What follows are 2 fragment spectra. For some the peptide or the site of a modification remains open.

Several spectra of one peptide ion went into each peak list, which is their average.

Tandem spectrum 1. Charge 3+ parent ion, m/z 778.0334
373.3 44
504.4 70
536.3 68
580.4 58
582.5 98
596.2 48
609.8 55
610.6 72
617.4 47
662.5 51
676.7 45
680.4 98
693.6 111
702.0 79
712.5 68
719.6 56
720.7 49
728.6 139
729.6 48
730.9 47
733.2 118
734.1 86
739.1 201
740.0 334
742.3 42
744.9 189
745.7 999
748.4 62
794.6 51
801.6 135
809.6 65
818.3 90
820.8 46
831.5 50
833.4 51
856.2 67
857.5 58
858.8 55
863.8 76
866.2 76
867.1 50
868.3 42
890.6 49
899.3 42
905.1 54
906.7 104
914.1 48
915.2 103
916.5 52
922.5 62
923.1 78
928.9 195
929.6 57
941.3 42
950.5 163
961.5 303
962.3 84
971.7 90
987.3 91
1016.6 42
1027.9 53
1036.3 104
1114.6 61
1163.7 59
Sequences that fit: {"KNSHIITNYFS[Phospho]DSQILEDK": "toss-up, 50%", "KNSHIITNYFSDS[Phospho]QILEDK": "toss-up, 45%"}
The fragments leave the site open.
Fragment assignments, taking the likeliest candidate: 504.4 [y4], 536.3 [b9^2], 580.4 [b5], 582.5 [y10-H3PO4^2], 609.8 [b10^2], 617.4 [y5], 693.6 [b11^2 or b6], 702.0 [b12-H3PO4^2], 745.7 [precursor-H3PO4^3], 809.6 [b14-H3PO4^2], 866.2 [b15-H3PO4^2], 915.2 [b15^2], 922.5 [b16-H3PO4^2], 971.7 [b16^2], 987.3 [b17-H3PO4^2], 1016.6 [y9-H3PO4], 1036.3 [b17^2], 1114.6 [y9]

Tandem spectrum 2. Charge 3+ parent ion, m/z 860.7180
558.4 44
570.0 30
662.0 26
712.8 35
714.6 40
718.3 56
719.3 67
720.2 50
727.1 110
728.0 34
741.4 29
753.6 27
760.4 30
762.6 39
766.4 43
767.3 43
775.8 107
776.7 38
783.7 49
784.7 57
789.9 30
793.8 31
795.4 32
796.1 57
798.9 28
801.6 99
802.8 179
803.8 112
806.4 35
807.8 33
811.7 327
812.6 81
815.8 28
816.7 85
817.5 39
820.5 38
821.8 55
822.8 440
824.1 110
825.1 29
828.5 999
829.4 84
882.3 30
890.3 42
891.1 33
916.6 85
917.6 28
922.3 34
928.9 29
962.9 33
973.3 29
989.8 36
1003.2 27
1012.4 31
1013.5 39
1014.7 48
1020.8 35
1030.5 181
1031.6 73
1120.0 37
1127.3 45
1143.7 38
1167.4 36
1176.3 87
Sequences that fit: {"TKNVNS[Phospho]DHMESNINDSGVSLGGPK": "toss-up, 60%", "TKNVNSDHMES[Phospho]NINDSGVSLGGPK": "long shot, 30%", "T[Phospho]KNVNSDHMESNINDSGVSLGGPK": "long shot, 5%"}
The fragments leave the site open.
Fragment assignments, taking the likeliest candidate: 558.4 [y6], 714.6 [y8], 727.1 [b13-H3PO4^2], 741.4 [b7-H3PO4], 775.8 [b13^2], 801.6 [y9], 802.8 [y16^2], 824.1 [b14-H2O^2], 828.5 [precursor-H3PO4^3], 916.6 [y10], 917.6 [y10 13C], 1030.5 [y11], 1031.6 [y11 13C], 1143.7 [y12], 1176.3 [y22^2]

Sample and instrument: The specimen is from Plasmodium falciparum. Ions fragmented via CID. Fragment tolerance: 0.5 m/z.